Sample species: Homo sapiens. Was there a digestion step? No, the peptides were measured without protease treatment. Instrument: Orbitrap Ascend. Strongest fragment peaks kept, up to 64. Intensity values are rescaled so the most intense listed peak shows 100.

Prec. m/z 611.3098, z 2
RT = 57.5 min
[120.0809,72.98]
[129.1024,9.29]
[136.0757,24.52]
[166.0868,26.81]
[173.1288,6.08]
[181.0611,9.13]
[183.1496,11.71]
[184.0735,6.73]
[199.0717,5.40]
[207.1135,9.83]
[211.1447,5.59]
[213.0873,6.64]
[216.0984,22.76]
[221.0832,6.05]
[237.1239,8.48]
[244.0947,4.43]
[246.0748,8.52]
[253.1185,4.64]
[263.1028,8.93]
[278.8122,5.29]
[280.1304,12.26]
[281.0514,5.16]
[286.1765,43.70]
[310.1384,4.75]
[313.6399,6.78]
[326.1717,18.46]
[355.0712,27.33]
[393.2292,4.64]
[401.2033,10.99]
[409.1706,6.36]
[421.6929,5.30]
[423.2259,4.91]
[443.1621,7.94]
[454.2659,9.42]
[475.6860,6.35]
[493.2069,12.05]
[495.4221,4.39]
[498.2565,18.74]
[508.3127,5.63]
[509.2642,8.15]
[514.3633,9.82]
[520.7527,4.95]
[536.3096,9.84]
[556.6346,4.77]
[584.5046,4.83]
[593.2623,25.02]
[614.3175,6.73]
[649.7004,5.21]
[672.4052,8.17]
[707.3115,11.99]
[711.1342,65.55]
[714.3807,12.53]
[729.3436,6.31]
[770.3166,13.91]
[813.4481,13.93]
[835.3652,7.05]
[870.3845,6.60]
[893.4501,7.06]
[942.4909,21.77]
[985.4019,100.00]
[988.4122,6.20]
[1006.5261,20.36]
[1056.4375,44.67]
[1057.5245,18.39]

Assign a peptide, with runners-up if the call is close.
SQIKQEVENF
Estimated confidence: almost certain

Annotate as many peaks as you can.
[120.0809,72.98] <Imm-F>
[129.1024,9.29] <?>
[136.0757,24.52] <?>
[166.0868,26.81] <y1>
[173.1288,6.08] <?>
[181.0611,9.13] <?>
[183.1496,11.71] <?>
[184.0735,6.73] <?>
[199.0717,5.40] <b2-NH3>
[207.1135,9.83] <?>
[211.1447,5.59] <?>
[213.0873,6.64] <?>
[216.0984,22.76] <b2>
[221.0832,6.05] <?>
[237.1239,8.48] <?>
[244.0947,4.43] <?>
[246.0748,8.52] <?>
[253.1185,4.64] <?>
[263.1028,8.93] <y2-NH3>
[278.8122,5.29] <?>
[280.1304,12.26] <y2>
[281.0514,5.16] <?>
[286.1765,43.70] <?>
[310.1384,4.75] <?>
[313.6399,6.78] <?>
[326.1717,18.46] <?>
[355.0712,27.33] <?>
[393.2292,4.64] <?>
[401.2033,10.99] <?>
[409.1706,6.36] <y3>
[421.6929,5.30] <?>
[423.2259,4.91] <?>
[443.1621,7.94] <?>
[454.2659,9.42] <?>
[475.6860,6.35] <?>
[493.2069,12.05] <?>
[495.4221,4.39] <?>
[498.2565,18.74] <?>
[508.3127,5.63] <?>
[509.2642,8.15] <?>
[514.3633,9.82] <?>
[520.7527,4.95] <?>
[536.3096,9.84] <?>
[556.6346,4.77] <?>
[584.5046,4.83] <?>
[593.2623,25.02] <?>
[614.3175,6.73] <?>
[649.7004,5.21] <?>
[672.4052,8.17] <?>
[707.3115,11.99] <?>
[711.1342,65.55] <?>
[714.3807,12.53] <b6>
[729.3436,6.31] <?>
[770.3166,13.91] <?>
[813.4481,13.93] <b7>
[835.3652,7.05] <?>
[870.3845,6.60] <?>
[893.4501,7.06] <?>
[942.4909,21.77] <b8>
[985.4019,100.00] <?>
[988.4122,6.20] <?>
[1006.5261,20.36] <y8>
[1056.4375,44.67] <?>
[1057.5245,18.39] <?>